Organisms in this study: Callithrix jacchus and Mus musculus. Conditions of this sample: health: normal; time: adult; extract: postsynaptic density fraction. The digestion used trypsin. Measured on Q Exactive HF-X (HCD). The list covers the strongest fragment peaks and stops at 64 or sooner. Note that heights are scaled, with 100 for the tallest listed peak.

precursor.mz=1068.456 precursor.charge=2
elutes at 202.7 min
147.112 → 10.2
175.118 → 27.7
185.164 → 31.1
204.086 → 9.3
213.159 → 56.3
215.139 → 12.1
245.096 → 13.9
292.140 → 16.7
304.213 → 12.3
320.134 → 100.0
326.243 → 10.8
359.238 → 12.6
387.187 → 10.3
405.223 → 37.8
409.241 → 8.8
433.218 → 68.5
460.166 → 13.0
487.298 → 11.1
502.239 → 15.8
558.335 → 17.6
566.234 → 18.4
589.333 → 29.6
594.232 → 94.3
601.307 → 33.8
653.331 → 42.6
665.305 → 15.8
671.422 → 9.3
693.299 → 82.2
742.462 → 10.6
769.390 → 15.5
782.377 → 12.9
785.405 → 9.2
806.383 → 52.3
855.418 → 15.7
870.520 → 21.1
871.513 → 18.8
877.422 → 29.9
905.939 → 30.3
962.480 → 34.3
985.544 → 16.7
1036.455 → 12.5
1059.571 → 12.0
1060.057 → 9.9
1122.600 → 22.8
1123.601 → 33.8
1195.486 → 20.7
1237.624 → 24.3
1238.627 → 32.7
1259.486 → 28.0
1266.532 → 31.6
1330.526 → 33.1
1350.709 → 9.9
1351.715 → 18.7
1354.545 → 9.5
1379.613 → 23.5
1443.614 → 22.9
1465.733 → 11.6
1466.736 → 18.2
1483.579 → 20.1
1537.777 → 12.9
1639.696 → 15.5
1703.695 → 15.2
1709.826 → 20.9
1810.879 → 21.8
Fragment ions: 147.112 (y_1) | 409.241 (y_3) | 653.331 (y_5) | 782.377 (y_6) | 1259.486 (y_10) | 1330.526 (y_11) | 1443.614 (y_12) | 1703.695 (y_14) | 320.134 (b_3) | 433.218 (b_4) | 594.232 (b_5) | 693.299 (b_6) | 806.383 (b_7) | 877.422 (b_8) | 1354.545 (b_12) | 1483.579 (b_13) | 589.333 (y_5-CH4SO) | 1195.486 (y_10-CH4SO) | 1266.532 (y_11-CH4SO) | 1379.613 (y_12-CH4SO) | 1639.696 (y_14-CH4SO) | 292.140 (a_3) | 405.223 (a_4) | 566.234 (a_5) | 665.305 (a_6) | 1036.455 (precursor-CH4SO²⁺) | 185.164 (int. VL-CO) | 213.159 (int. VL) | 245.096 (int. PM(+15.99))
Putative IDs:
* (-17.03)-QAHLC(+58.01)VLASNC(+58.01)DEPM(+15.99)YVK	99%
Mods: cyclisation to pyroglutamate on the N-terminus, carboxymethylation on C5, carboxymethylation on C11 and oxidation on M15
Elemental formula: C90H138N22O32S3
Precursor neutral mass: 2134.897 Da